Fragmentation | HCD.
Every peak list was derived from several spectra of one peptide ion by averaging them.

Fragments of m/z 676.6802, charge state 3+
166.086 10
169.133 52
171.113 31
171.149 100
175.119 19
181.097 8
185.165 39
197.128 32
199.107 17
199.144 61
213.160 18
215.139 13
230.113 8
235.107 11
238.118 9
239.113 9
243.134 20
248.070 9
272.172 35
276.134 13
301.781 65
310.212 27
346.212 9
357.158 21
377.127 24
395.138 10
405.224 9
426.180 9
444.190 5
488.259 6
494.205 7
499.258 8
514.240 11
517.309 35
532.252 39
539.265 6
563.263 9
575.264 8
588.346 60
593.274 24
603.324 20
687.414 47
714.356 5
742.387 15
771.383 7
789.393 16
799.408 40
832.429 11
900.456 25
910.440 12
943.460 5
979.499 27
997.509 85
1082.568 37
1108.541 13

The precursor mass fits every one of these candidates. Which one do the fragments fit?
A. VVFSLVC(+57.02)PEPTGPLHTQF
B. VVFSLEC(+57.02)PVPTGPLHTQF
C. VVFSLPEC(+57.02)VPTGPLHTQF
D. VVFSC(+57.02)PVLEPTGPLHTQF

The peptide is VVFSC(+57.02)PVLEPTGPLHTQF (D). Counting the matched b and y ions gives 9 for A, 9 for B, 9 for C and 11 for D.

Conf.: secure, 99%
Peak annotations:
mz,ion
166.086,y1
171.149,a2
199.144,b2
276.134,y2-H2O
310.212,PVL internal
346.212,b3
357.158,C(+57.02)PV internal
377.127,FSC(+57.02)-H2O internal
395.138,FSC(+57.02) internal
405.224,GPLH internal
444.190,SC(+57.02)PV internal
494.205,VFSC(+57.02) internal
499.258,y9(2+)
514.240,y4-H2O
532.252,y4
575.264,b5-H2O
593.274,b5
603.324,PTGPLH internal
742.387,y6
771.383,b7-H2O
789.393,b7
799.408,y7
900.456,y8
979.499,y9-H2O
997.509,y9
1108.541,y10-H2O